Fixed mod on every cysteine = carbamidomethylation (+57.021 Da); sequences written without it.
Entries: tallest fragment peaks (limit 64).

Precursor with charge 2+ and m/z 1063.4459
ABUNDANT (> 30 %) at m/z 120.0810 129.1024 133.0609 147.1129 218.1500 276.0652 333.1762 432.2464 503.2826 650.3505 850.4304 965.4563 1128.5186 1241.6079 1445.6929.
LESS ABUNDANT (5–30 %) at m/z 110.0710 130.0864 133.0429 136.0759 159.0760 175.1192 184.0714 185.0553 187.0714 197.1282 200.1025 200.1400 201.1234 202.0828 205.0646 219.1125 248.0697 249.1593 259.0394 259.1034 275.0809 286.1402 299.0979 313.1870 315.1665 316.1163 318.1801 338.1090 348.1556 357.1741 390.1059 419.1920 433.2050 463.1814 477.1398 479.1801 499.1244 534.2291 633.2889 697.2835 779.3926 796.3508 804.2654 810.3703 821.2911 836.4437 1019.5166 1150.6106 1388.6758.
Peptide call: DCNSGM[Oxidation]GFLYDAEFAVDAK (99%)
Chemical formula: C91H132N22O33S2; Theoretical neutral mass: 2124.8769 Da; Precursor mass error: +0.2 ppm; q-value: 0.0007
Peak assignments:
333.18	y3
218.15	y2
276.07	b2
1128.52	y10
503.28	y5
1241.61	y11
650.35	y6
432.25	y4
120.08	imm F
965.46	y9
147.11	y1
129.10	y1-H2O
850.43	y8
1445.69	y13
779.39	y7
130.09	y1-NH3
136.08	imm Y
202.08	internal NS
348.16	internal AEF
390.11	b3
200.14	y2-H2O
286.14	internal AVD
275.08	internal CN
477.14	b4
316.12	internal DAE
205.06	internal GM[Oxidation]
259.10	internal NSG
248.07	a2
219.11	internal FA
419.19	internal AEFA
201.12	y2-NH3
357.17	internal AVDA
479.18	internal YDAE
159.08	internal DA-CO
1388.68	y12
187.07	internal DA
184.07	internal NS-H2O
318.18	internal GFL
463.18	internal DAEF
433.21	internal FAVD
821.29	b8-CH4SO
133.04	imm C(cam)
315.17	y3-H2O

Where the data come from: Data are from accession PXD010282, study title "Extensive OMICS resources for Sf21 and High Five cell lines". Species in the dataset: Spodoptera frugiperda and Trichoplusia ni. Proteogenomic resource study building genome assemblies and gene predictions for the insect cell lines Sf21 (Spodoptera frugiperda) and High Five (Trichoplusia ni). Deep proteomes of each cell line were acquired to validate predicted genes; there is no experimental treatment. Experimental condition: strain: Sf21; material: cells; extract: tryptic peptides, high pH reversed-phase prefractionated; method: MaxQuant Andromeda peak list, HCD FTMS. Protein cleavage by trypsin. Note that fragments of known charge are reported as if singly charged.